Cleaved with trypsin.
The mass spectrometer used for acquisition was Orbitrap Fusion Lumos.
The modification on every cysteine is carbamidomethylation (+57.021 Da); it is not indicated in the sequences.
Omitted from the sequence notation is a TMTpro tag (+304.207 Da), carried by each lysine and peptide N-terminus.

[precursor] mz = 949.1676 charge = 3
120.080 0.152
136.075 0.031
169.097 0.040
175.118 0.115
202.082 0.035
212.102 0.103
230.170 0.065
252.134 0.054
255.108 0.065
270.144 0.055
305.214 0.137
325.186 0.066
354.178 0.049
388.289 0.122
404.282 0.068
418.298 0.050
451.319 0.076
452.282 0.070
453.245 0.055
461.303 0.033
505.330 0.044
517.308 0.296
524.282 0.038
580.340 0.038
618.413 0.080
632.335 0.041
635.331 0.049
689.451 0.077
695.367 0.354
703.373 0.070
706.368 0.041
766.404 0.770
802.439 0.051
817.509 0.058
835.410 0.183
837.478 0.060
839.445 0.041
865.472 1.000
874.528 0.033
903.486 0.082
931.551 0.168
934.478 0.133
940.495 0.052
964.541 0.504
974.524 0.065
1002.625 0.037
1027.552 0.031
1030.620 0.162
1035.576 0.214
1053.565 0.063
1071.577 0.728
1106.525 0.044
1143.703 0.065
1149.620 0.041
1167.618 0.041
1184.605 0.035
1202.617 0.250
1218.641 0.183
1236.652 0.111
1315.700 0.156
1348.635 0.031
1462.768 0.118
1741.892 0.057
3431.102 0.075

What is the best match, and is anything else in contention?
FQDAVVANSFFIMPATVADATAVR, probability 99%

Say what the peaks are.
120.080 (imm F) | 169.097 (internal PA) | 175.118 (y1) | 202.082 (internal NS) | 252.134 (internal PAT-18) | 270.144 (internal PAT) | 305.214 (cleaved tag) | 452.282 (b1) | 517.308 (y5) | 580.340 (b2) | 632.335 (y6) | 695.367 (b3) | 703.373 (y7) | 766.404 (b4) | 802.439 (y8) | 837.478 (a5) | 865.472 (b5) | 903.486 (y9) | 964.541 (b6) | 974.524 (y10) | 1035.576 (b7) | 1053.565 (y11-18) | 1071.577 (y11) | 1149.620 (b8) | 1184.605 (y12-18) | 1202.617 (y12) | 1218.641 (b9-18) | 1236.652 (b9) | 1315.700 (y13) | 1462.768 (y14)